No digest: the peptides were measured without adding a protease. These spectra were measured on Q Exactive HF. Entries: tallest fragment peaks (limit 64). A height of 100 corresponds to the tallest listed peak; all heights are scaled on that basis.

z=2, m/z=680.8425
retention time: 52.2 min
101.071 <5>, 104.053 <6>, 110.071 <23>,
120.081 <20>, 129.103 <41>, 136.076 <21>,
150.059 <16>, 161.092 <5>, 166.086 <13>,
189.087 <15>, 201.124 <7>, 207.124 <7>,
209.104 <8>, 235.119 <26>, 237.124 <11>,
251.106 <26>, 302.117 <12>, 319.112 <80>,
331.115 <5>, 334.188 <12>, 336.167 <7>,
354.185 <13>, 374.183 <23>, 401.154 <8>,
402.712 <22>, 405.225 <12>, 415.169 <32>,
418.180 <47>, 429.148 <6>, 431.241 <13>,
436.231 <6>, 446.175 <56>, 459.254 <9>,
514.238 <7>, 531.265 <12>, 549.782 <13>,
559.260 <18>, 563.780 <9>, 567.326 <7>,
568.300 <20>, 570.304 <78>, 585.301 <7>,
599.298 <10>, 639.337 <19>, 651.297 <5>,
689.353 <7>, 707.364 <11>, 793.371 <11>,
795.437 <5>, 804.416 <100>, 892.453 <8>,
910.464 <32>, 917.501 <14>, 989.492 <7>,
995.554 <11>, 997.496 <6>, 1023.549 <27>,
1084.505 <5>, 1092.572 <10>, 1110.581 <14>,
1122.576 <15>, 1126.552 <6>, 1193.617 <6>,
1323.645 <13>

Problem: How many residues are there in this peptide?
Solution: The peptide has 12 residues.

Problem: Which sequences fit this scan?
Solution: STKHILDDISTM (secure)

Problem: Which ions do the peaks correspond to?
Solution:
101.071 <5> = ?, 104.053 <6> = immonium M, 110.071 <23> = immonium H,
120.081 <20> = ?, 129.103 <41> = ?, 136.076 <21> = ?,
150.059 <16> = y1, 161.092 <5> = a2, 166.086 <13> = ?,
189.087 <15> = b2, 201.124 <7> = ?, 207.124 <7> = ?,
209.104 <8> = ?, 235.119 <26> = ?, 237.124 <11> = ?,
251.106 <26> = y2, 302.117 <12> = ?, 319.112 <80> = ?,
331.115 <5> = ?, 334.188 <12> = ?, 336.167 <7> = ?,
354.185 <13> = ?, 374.183 <23> = ?, 401.154 <8> = ?,
402.712 <22> = ?, 405.225 <12> = ?, 415.169 <32> = ?,
418.180 <47> = ?, 429.148 <6> = ?, 431.241 <13> = ?,
436.231 <6> = b4-H2O, 446.175 <56> = ?, 459.254 <9> = ?,
514.238 <7> = ?, 531.265 <12> = ?, 549.782 <13> = ?,
559.260 <18> = ?, 563.780 <9> = ?, 567.326 <7> = b5,
568.300 <20> = ?, 570.304 <78> = ?, 585.301 <7> = ?,
599.298 <10> = ?, 639.337 <19> = ?, 651.297 <5> = ?,
689.353 <7> = ?, 707.364 <11> = ?, 793.371 <11> = ?,
795.437 <5> = b7, 804.416 <100> = ?, 892.453 <8> = b8-H2O,
910.464 <32> = b8, 917.501 <14> = ?, 989.492 <7> = ?,
995.554 <11> = a9, 997.496 <6> = ?, 1023.549 <27> = b9,
1084.505 <5> = ?, 1092.572 <10> = b10-H2O, 1110.581 <14> = b10,
1122.576 <15> = ?, 1126.552 <6> = ?, 1193.617 <6> = b11-H2O,
1323.645 <13> = ?

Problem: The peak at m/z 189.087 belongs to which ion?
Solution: The peak at m/z 189.087 comes from b2, that is, the first 2 residues (ST), charge 1+.

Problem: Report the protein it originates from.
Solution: Caskin-2 (CASKIN2, Q8WXE0, Homo sapiens), residues 1178 to 1189.

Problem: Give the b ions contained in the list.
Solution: b2, b5, b7, b8, b9 and b10.

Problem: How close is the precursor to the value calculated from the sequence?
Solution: Theoretical m/z = 680.8425, thus error = 0.0 ppm.